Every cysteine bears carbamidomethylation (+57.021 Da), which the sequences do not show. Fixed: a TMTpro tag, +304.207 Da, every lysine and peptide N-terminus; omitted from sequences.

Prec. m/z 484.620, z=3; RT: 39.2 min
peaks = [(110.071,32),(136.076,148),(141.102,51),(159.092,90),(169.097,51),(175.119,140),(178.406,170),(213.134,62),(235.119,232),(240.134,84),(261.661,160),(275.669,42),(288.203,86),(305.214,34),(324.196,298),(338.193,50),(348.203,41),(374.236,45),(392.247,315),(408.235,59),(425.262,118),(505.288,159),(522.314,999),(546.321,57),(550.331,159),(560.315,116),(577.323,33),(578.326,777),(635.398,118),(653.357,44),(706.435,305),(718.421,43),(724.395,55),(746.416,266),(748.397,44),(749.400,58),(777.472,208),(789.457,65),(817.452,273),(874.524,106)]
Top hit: SWPAAIPHLR
Posterior probability: 99%
Not ruled out: none
Mods: only the fixed ones; Molecular formula: C62[13C]7H107N17[15N]2O15; Cleavages seen: 9 of 9; Protein match: Metal-response element-binding transcription factor 2 (MTF2, Q9Y483); Residues: 488-497; Neutral mass: 1450.838 Da
Annotated peaks: y1 (175.119), y2 (288.203), y3 (425.262), y3^2 (213.134), y4 (522.314), y4^2 (261.661), y5 (635.398), y6 (706.435), y7 (777.472), y8 (874.524), b1 (392.247), b2 (578.326), b4 (746.416), b5 (817.452), y3-NH3 (408.235), y4-NH3 (505.288), b2-H2O (560.315), a2 (550.331), a4 (718.421), a5 (789.457), internal PA-CO (141.102), internal PA (169.097), internal PH (235.119), internal PAA (240.134), internal IPH (348.203), immonium H (110.071), immonium W (159.092), whole tag (305.214)

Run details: Sample from Homo sapiens. Cells lysed in 8 M urea/EPPS, reduced (TCEP), alkylated (iodoacetamide), methanol-chloroform precipitated, trypsin digested, TMT labelled and fractionated; analysed on Orbitrap Fusion Lumos. The protease here was trypsin. Instrument: Orbitrap Fusion Lumos; fragmentation: HCD.